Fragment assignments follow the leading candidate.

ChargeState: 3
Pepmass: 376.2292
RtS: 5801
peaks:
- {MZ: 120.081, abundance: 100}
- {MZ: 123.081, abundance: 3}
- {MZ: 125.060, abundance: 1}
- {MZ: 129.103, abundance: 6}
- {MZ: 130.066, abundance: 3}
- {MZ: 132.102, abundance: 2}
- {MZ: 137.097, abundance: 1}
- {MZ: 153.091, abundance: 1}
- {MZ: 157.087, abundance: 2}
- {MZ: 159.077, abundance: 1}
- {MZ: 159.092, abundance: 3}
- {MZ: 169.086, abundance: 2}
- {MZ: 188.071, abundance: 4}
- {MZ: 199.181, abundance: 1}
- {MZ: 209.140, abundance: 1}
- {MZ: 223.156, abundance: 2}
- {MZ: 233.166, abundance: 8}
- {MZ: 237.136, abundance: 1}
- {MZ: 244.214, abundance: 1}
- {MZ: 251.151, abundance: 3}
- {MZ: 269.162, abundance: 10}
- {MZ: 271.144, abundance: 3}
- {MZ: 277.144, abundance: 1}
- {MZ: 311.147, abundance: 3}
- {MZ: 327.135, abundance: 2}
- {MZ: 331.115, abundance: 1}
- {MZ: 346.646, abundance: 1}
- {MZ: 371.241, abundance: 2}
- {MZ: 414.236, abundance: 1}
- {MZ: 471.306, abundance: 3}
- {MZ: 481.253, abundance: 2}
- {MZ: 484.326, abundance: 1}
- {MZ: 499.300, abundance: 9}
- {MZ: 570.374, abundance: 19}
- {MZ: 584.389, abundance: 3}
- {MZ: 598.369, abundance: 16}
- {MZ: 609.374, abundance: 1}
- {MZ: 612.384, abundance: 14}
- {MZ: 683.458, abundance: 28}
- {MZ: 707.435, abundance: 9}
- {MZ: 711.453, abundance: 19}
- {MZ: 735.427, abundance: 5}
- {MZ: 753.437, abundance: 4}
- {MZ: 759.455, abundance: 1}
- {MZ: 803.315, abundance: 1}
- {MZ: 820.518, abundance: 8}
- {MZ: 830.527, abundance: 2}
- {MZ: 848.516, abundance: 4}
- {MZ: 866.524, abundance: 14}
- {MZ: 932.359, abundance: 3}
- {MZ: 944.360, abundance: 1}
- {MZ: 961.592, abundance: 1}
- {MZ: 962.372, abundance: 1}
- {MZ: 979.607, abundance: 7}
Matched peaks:
132.102 y1 +L
269.162 y2 +H
609.374 y5 +LQV
866.524 y7 +TR
979.607 y8 +L
759.455 b6
251.151 y2-H2O
848.516 y7-H2O
961.592 y8-H2O
233.166 a2
209.140 int VH-CO
237.136 int VH
371.241 int LTR
484.326 int LTRL
499.300 int TRLQ
120.081 imm F
Likeliest peptide: FLTRLQVHL
Confidence in the match: 99%
Alternatives: none
Modified residues: none
Formula: C53H87N15O12
Monoisotopic mass: 1125.6659 Da
Protein match: Dual E2 ubiquitin-conjugating enzyme/E3 ubiquitin-protein ligase BIRC6 (BIRC6, Q9NR09)
Location: 2792-2800
Species: Homo sapiens
Neutral mass: 1125.666 Da

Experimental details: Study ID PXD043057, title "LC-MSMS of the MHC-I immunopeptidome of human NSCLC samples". The sample was taken from Homo sapiens. Keep in mind that nobody digested this sample with a protease before measuring it. Measurements were performed with orbitrap as the instrument.